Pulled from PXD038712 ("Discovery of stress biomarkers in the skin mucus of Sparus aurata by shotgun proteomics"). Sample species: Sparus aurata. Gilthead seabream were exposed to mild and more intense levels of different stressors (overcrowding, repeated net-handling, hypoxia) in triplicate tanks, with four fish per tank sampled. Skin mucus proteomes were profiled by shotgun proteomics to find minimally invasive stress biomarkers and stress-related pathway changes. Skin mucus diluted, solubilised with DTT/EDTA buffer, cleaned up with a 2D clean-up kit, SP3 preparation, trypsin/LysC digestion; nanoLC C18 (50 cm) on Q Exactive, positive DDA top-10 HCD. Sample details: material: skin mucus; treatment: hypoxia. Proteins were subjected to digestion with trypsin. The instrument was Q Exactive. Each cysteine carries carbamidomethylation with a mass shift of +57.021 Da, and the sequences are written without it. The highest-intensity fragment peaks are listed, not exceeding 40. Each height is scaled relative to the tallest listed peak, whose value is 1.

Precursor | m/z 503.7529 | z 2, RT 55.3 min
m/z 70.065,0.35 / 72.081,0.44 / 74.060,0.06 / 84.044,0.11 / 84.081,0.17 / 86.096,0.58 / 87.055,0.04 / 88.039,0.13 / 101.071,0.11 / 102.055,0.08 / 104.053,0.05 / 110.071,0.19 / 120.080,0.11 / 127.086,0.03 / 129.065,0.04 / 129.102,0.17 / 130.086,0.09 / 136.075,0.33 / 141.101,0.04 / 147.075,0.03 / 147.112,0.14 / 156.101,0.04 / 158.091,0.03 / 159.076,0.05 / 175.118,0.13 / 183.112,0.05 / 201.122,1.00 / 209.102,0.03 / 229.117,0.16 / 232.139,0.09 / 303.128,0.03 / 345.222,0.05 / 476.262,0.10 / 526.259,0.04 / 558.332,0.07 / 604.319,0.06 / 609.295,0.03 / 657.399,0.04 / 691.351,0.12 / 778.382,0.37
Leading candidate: DISSQMIGR (0.99)
Molecular formula: C40H71N13O15S | Calculated mass: 1005.4913 Da | Error: -0.1 ppm | Bond coverage: 7 of 8 | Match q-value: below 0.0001 | Precursor neutral mass: 1005.491 Da
Peak annotations:
m/z 84.04: Q-NH3 immonium
m/z 86.10: L/I immonium
m/z 88.04: a1
m/z 101.07: Q immonium
m/z 104.05: M immonium
m/z 158.09: y1-NH3
m/z 175.12: y1
m/z 201.12: a2
m/z 229.12: b2
m/z 232.14: y2
m/z 303.13: int SSQ
m/z 345.22: y3
m/z 476.26: y4
m/z 604.32: y5
m/z 691.35: y6
m/z 778.38: y7